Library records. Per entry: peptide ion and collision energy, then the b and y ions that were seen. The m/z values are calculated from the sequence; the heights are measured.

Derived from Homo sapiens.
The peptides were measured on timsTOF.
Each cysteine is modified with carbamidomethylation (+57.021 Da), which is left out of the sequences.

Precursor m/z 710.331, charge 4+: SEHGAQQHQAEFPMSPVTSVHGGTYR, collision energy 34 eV
345.670  41 "y6²⁺"
354.141  20 "b3"
395.204  25 "y7²⁺"
411.162  14 "b4"
438.191  21 "b8²⁺"
438.720  17 "y8²⁺"
439.230  11 "y3"
482.199  16 "b5"
489.244  19 "y9²⁺"
496.251  8 "y4"
502.221  32 "b9²⁺"
537.739  19 "b10²⁺"
553.273  49 "y5"
587.304  66 "y11²⁺"
602.260  100 "b11²⁺"
610.258  12 "b6"
630.820  33 "y12²⁺"
675.795  34 "b12²⁺"
690.332  31 "y6"
696.340  31 "y13²⁺"
724.321  29 "b13²⁺"
738.317  7 "b7"
744.867  67 "y14²⁺"
789.400  11 "y7"
789.841  15 "b14²⁺"
818.401  29 "y15²⁺"
833.357  18 "b15²⁺"
875.375  15 "b8"
876.432  5 "y8"
918.441  13 "y17²⁺"
931.418  10 "b17²⁺"
977.480  14 "y9"
981.942  25 "b18²⁺"
1003.434  21 "b9"
1025.458  20 "b19²⁺"
1074.471  21 "b10"
1074.992  17 "b20²⁺"
1076.548  14 "y10"
1173.601  7 "y11"
1203.514  10 "b11"
1214.577  8 "y22²⁺"
1260.633  11 "y12"
1350.582  11 "b12"
1391.674  12 "y13"

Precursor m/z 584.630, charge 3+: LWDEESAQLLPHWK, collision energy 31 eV
300.171  100 "b2"
333.192  36 "y2"
470.251  31 "y3"
544.240  43 "b4"
567.304  89 "y4"
669.346  79 "y11²⁺"
680.388  36 "y5"
726.859  89 "y12²⁺"
793.472  65 "y6"
921.531  21 "y7"
959.411  43 "b8"
992.568  68 "y8"
1079.600  46 "y9"
1208.642  76 "y10"

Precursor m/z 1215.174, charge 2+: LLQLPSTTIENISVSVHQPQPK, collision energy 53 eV
355.234  69 "b3"
372.224  100 "y3"
468.318  43 "b4"
469.277  34 "y4"
597.336  37 "y5"
854.498  30 "b8"
920.495  28 "y8"
967.582  36 "b9"
1019.563  46 "y9"
1096.625  38 "b10"
1462.765  26 "y13"